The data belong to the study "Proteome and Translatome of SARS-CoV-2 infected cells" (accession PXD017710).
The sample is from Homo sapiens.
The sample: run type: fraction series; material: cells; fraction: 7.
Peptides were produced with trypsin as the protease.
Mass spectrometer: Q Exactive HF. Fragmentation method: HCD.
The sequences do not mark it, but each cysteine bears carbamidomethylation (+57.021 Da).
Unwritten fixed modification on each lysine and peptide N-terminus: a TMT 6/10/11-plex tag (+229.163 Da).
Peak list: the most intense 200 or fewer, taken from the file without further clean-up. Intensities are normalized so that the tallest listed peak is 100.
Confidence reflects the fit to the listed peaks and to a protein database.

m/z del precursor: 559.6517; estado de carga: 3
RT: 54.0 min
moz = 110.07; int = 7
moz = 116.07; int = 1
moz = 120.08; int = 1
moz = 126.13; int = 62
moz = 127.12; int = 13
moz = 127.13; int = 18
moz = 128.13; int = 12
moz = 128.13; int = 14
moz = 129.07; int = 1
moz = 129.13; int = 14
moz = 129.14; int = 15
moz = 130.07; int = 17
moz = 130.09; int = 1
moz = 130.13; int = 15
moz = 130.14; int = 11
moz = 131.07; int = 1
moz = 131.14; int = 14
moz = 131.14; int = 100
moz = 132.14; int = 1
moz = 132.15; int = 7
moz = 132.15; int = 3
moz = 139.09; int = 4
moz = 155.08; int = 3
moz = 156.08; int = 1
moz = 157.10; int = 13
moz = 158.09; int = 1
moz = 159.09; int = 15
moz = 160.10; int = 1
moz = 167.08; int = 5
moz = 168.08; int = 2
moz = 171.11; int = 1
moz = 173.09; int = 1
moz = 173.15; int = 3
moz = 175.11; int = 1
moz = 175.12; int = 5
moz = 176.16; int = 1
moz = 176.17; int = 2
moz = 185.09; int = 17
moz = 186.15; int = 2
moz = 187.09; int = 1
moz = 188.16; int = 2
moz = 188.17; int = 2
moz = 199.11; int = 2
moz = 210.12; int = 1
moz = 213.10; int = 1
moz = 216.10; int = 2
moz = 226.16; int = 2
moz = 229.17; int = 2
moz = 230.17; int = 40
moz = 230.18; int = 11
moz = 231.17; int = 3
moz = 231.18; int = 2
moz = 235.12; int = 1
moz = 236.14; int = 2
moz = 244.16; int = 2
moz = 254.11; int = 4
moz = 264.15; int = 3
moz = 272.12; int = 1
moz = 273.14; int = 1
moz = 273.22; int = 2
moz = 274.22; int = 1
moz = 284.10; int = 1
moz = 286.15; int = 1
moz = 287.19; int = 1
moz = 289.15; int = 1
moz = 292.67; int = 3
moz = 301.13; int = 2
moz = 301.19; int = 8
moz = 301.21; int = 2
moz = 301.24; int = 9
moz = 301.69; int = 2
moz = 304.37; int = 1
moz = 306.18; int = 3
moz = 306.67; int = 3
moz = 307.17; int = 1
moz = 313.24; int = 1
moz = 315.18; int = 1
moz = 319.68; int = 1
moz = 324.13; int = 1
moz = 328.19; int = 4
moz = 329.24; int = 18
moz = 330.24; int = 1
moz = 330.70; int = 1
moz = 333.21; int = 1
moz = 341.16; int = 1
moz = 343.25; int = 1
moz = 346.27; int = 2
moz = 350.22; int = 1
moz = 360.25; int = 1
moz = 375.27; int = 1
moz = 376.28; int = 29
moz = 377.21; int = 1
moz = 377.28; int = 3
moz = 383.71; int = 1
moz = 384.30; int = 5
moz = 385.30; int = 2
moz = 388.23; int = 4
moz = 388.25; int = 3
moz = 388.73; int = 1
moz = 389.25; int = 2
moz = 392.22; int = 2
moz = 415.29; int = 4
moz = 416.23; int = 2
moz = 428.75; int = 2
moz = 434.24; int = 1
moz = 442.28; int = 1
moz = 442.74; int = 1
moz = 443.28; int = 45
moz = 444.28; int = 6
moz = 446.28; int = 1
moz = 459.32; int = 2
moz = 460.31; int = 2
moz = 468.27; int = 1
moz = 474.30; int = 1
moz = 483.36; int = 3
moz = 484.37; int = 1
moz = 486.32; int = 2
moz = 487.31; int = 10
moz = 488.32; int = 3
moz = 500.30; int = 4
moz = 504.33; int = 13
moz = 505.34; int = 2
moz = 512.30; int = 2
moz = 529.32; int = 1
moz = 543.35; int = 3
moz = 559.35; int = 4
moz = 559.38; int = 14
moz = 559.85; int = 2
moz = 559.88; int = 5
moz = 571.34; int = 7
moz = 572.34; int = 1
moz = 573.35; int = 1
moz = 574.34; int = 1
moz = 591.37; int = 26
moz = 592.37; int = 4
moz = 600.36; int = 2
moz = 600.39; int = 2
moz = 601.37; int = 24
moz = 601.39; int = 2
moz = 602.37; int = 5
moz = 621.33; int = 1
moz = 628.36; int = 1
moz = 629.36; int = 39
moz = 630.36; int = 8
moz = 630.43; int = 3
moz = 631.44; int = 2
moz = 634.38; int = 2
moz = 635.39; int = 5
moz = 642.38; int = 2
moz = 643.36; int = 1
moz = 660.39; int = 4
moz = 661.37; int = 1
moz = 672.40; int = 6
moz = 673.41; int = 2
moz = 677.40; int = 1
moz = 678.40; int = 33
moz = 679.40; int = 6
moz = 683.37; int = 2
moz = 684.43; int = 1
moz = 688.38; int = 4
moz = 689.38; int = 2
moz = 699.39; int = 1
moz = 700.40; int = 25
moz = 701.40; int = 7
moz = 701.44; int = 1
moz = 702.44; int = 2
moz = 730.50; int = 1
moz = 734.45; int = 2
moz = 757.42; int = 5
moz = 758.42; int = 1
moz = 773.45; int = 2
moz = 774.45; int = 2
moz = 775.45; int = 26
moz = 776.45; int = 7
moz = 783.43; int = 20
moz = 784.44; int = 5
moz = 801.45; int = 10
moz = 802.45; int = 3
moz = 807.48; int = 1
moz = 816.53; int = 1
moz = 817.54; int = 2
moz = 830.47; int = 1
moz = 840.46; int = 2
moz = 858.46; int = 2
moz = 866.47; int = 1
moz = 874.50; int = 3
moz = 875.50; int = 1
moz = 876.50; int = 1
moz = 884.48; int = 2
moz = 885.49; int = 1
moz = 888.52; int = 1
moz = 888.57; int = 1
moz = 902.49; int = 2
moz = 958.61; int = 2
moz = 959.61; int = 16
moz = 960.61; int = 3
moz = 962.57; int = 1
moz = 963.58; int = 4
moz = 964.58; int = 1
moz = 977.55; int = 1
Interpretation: VNWATTPSSQK
Confidence: 99%
Modifications: only the fixed ones
Mass error: +2.0 ppm
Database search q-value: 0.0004
Precursor neutral mass: 1675.933 Da
Ions assigned:
| m/z | ion |
|---|---|
| 131.14 | tag reporter |
| 126.13 | tag reporter |
| 443.28 | b2 |
| 230.17 | tag ion |
| 629.36 | b3 |
| 678.40 | y4 |
| 376.28 | y1 |
| 591.37 | y3 |
| 775.45 | y5 |
| 700.40 | b4 |
| 601.37 | a3 |
| 783.43 | b5-H2O |
| 329.24 | b1 |
| 127.13 | tag reporter |
| 185.09 | int(PS) |
| 159.09 | immonium W |
| 129.14 | tag reporter |
| 130.13 | tag reporter |
| 129.13 | tag reporter |
| 131.14 | tag reporter |
| 128.13 | tag reporter |
| 157.10 | int(PS-CO) |
| 504.33 | y2 |
| 127.12 | tag reporter |
| 128.13 | tag reporter |
| 130.14 | tag reporter |
| 801.45 | b5 |
| 487.31 | y2-NH3 |
| 301.24 | a1 |
| 630.36 | b3+i |
| 132.15 | tag reporter+i |
| 776.45 | y5+i |
| 701.40 | b4+i |
| 679.40 | y4+i |
| 444.28 | b2+i |
| 672.40 | a4 |
| 784.44 | b5-H2O+i |
| 602.37 | a3+i |
| 167.08 | int(PS-H2O) |
| 592.37 | y3+i |
| 415.29 | a2 |
| 388.23 | y5²⁺ |
| 660.39 | y4-H2O |
| 254.11 | int(PSS-H2O) |
| 488.32 | y2-NH3+i |
| 231.17 | tag ion+i |
| 874.50 | a6 |
| 155.08 | int(AT-H2O) |
| 802.45 | b5+i |
| 377.28 | y1+i |
| 773.45 | a5 |
| 884.48 | b6-H2O |
| 301.13 | int(NW) |
| 774.45 | a5+i |
| 505.34 | y2+i |
| 902.49 | b6 |
| 199.11 | int(TP) |
| 673.41 | a4+i |
| 486.32 | y2-H2O |
| 244.16 | y2-NH3²⁺ |
| 216.10 | int(SQ) |
| 683.37 | b4-NH3 |
| 132.14 | tag reporter+i |
| 573.35 | y3-H2O |
| 273.14 | int(NW-CO) |
| 330.24 | b1+i |
| 171.11 | int(TP-CO) |
| 661.37 | y4-NH3 |
| 388.73 | y5²⁺+i |
| 173.09 | int(AT) |
| 272.12 | int(PSS) |
| 330.70 | y4-H2O²⁺ |
| 574.34 | y3-NH3 |
| 875.50 | a6+i |
| 977.55 | y7 |
| 885.49 | b6-H2O+i |
| 876.50 | a6+2i |
| 160.10 | immonium W+i |